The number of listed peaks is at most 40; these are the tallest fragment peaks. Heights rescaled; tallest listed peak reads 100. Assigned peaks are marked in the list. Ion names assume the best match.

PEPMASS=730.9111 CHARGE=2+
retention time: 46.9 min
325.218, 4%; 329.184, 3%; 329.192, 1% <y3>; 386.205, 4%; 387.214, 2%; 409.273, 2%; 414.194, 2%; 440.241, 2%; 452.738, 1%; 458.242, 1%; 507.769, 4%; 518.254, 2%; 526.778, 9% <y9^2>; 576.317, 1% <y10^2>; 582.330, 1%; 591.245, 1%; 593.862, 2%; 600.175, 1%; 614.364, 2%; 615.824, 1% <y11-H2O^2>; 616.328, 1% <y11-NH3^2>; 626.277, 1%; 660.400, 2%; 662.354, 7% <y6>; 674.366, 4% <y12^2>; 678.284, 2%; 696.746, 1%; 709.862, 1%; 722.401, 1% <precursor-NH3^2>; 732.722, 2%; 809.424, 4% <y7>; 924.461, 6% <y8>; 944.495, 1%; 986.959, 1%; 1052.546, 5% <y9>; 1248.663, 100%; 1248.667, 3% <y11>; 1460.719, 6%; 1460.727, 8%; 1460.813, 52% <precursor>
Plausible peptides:
- LVPVKDFYLGPGR | 99%
PTMs: none | Molecular formula: C70H109N17O17 | Calculated mass: 1459.8187 Da | Precursor mass error: -7.6 ppm | Cleavages seen: 8 of 12 | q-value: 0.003

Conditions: The digest was prepared with trypsin.